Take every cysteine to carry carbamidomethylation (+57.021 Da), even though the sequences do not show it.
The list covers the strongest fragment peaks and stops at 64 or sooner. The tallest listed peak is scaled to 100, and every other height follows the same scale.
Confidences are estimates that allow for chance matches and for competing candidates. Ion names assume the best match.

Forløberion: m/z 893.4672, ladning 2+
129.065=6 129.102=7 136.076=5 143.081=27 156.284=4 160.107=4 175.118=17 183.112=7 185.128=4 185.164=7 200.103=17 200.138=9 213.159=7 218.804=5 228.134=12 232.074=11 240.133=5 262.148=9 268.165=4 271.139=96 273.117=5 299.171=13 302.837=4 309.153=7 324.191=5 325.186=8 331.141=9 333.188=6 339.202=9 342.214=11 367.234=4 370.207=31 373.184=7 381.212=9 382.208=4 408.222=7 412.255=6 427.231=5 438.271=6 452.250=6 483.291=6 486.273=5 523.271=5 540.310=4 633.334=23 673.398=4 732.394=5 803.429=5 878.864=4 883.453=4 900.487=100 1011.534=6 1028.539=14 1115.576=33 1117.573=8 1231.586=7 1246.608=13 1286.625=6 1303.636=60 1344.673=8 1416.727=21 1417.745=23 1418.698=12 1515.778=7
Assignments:
* 900.49 = y9
* 271.14 = b3
* 1303.64 = y13
* 1115.58 = y11
* 370.21 = b4
* 143.08 = b2
* 633.33 = y6
* 1416.73 = y14
* 200.10 = AQ internal
* 175.12 = y1
* 1028.54 = y10
* 1246.61 = y12
* 299.17 = AQV internal
* 228.13 = QV internal
* 342.21 = a4
* 262.15 = y2
* 200.14 = QV-CO internal
* 213.16 = VL internal
* 185.16 = VL-CO internal
* 1515.78 = y15
* 483.29 = b5
* 412.26 = AQVL internal
* 1286.63 = y13-NH3
* 1011.53 = y10-NH3
* 732.39 = y7
* 273.12 = SNA internal
* 803.43 = y8
* 268.17 = PAV internal
* 883.45 = y9-NH3
* 540.31 = b6
Assignment: AAQVLGMSQPAVSNAVSR
Est. probability: 0.99
Calculated monoisotopic mass: 1784.9203 Da
Matched intensity: 72%
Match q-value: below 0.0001
Source protein: LysR-family transcriptional regulator (leuO, B4F123)
Position in protein: 42-59

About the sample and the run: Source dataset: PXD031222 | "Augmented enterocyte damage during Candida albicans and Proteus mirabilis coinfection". The study's record names Candida albicans and Proteus mirabilis HI4320. Pellets were bead-beaten in SDS lysis buffer; supernatants were concentrated on C4 SPE. Proteins were reduced, alkylated, acetone-precipitated and digested with trypsin/LysC. Nano-LC on a 50 cm C18 column, positive ESI, Q Exactive HF data-dependent Top15 HCD, label-free. Cleavage enzyme: trypsin. Tandem mass spectra were obtained on Q Exactive HF.